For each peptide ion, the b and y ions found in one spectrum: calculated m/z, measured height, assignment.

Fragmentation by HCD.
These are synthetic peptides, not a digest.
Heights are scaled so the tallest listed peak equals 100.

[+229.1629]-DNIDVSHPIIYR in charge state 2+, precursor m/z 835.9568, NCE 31
[
* 175.119 -> 26 <y1>
* 338.182 -> 9 <y2>
* 345.197 -> 29 <b1>
* 451.266 -> 8 <y3>
* 459.240 -> 23 <b2>
* 505.759 -> 16 <b7 2+>
* 554.285 -> 10 <b8 2+>
* 572.324 -> 15 <b3>
* 610.827 -> 29 <b9 2+>
* 661.403 -> 45 <y5>
* 667.369 -> 27 <b10 2+>
* 687.351 -> 100 <b4>
* 748.901 -> 5 <b11 2+>
* 786.419 -> 29 <b5>
* 798.462 -> 19 <y6>
* 873.452 -> 44 <b6>
* 885.494 -> 36 <y7>
* 984.562 -> 100 <y8>
* 1010.510 -> 40 <b7>
* 1099.589 -> 41 <y9>
* 1107.563 -> 3 <b8>
* 1212.674 -> 13 <y10>
* 1220.647 -> 9 <b9>
* 1326.716 -> 44 <y11>
* 1333.731 -> 8 <b10>
* 1496.795 -> 17 <b11>
]

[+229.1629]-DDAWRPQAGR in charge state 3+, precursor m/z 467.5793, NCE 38
[
* 175.119 -> 19 <y1>
* 232.140 -> 4 <y2>
* 264.648 -> 19 <y5 2+>
* 303.178 -> 12 <y3>
* 342.699 -> 3 <y6 2+>
* 345.197 -> 13 <b1>
* 431.236 -> 11 <y4>
* 435.738 -> 6 <y7 2+>
* 437.224 -> 26 <b5 2+>
* 460.224 -> 72 <b2>
* 471.257 -> 100 <y8 2+>
* 485.751 -> 2 <b6 2+>
* 528.289 -> 96 <y5>
* 528.770 -> 37 <y9 2+>
* 531.261 -> 48 <b3>
* 549.780 -> 11 <b7 2+>
* 585.299 -> 4 <b8 2+>
* 613.809 -> 15 <b9 2+>
* 717.341 -> 9 <b4>
]

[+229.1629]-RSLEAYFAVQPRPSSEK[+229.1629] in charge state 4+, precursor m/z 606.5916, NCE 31
[
* 237.155 -> 7 <b2 2+>
* 358.219 -> 33 <b4 2+>
* 376.276 -> 20 <y1>
* 388.721 -> 7 <y5 2+>
* 393.737 -> 13 <b5 2+>
* 475.269 -> 47 <b6 2+>
* 515.298 -> 60 <y7 2+>
* 548.803 -> 47 <b7 2+>
* 549.977 -> 33 <b12 3+>
* 579.327 -> 47 <y8 2+>
* 584.322 -> 67 <b8 2+>
* 592.350 -> 13 <y3>
* 628.862 -> 73 <y9 2+>
* 633.856 -> 33 <b9 2+>
* 664.380 -> 100 <y10 2+>
* 697.885 -> 47 <b10 2+>
* 737.914 -> 80 <y11 2+>
* 776.435 -> 47 <y5>
* 786.467 -> 13 <b5>
* 819.446 -> 27 <y12 2+>
* 854.965 -> 33 <y13 2+>
* 932.536 -> 13 <y6>
* 949.530 -> 13 <b6>
* 976.028 -> 13 <y15 2+>
]

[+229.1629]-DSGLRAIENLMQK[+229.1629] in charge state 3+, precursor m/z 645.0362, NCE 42
[
* 345.197 -> 54 <b1>
* 376.276 -> 100 <y1>
* 379.722 -> 46 <b5 2+>
* 415.240 -> 11 <b6 2+>
* 432.229 -> 11 <b2>
* 471.782 -> 9 <b7 2+>
* 489.251 -> 43 <b3>
* 504.334 -> 87 <y2>
* 536.303 -> 39 <b8 2+>
* 593.325 -> 78 <b9 2+>
* 602.335 -> 39 <b4>
* 635.375 -> 89 <y3>
* 649.867 -> 48 <b10 2+>
* 666.387 -> 2 <y9 2+>
* 715.387 -> 30 <b11 2+>
* 722.929 -> 7 <y10 2+>
* 748.459 -> 26 <y4>
* 751.440 -> 9 <y11 2+>
* 758.436 -> 13 <b5>
* 779.416 -> 22 <b12 2+>
* 794.956 -> 74 <y12 2+>
* 829.473 -> 2 <b6>
* 862.502 -> 33 <y5>
* 942.557 -> 2 <b7>
* 991.544 -> 24 <y6>
* 1071.600 -> 9 <b8>
* 1104.628 -> 11 <y7>
* 1175.666 -> 13 <y8>
* 1185.642 -> 20 <b9>
* 1298.727 -> 9 <b10>
* 1429.767 -> 9 <b11>
* 1557.826 -> 4 <b12>
]

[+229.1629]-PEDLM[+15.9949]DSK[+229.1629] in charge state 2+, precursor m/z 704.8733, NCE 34
[
* 376.276 -> 15 <y1>
* 456.266 -> 20 <b2>
* 463.308 -> 100 <y2>
* 571.292 -> 83 <b3>
* 578.335 -> 11 <y3>
* 684.377 -> 12 <b4>
* 725.370 -> 3 <y4>
* 831.412 -> 2 <b5>
* 838.454 -> 15 <y5>
* 946.439 -> 17 <b6>
* 953.481 -> 4 <y6>
* 1033.471 -> 1 <b7>
]

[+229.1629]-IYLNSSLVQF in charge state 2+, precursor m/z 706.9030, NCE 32
[
* 166.086 -> 9 <y1>
* 294.145 -> 16 <y2>
* 343.254 -> 6 <b1>
* 393.213 -> 3 <y3>
* 506.318 -> 17 <b2>
* 619.402 -> 21 <b3>
* 733.445 -> 18 <b4>
* 820.477 -> 16 <b5>
* 907.509 -> 89 <b6>
* 1020.593 -> 100 <b7>
* 1119.661 -> 54 <b8>
* 1247.720 -> 2 <b9>
]

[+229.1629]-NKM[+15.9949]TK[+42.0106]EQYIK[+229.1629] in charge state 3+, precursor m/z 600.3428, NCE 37
[
* 310.175 -> 7 <b3 2+>
* 376.276 -> 100 <y1>
* 472.308 -> 27 <b2>
* 489.360 -> 56 <y2>
* 619.344 -> 9 <b3>
* 652.423 -> 39 <y3>
* 720.391 -> 15 <b4>
* 780.482 -> 18 <y4>
* 890.497 -> 5 <b5>
* 909.524 -> 16 <y5>
* 1079.630 -> 3 <y6>
]

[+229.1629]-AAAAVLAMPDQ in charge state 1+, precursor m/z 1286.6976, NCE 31
[
* 147.076 -> 1 <y1>
* 262.103 -> 1 <y2>
* 301.207 -> 5 <b1>
* 359.156 -> 11 <y3>
* 372.244 -> 8 <b2>
* 443.282 -> 16 <b3>
* 490.197 -> 3 <y4>
* 514.319 -> 46 <b4>
* 613.387 -> 63 <b5>
* 726.471 -> 64 <b6>
* 797.508 -> 100 <b7>
* 928.549 -> 25 <b8>
* 1140.628 -> 2 <b10>
]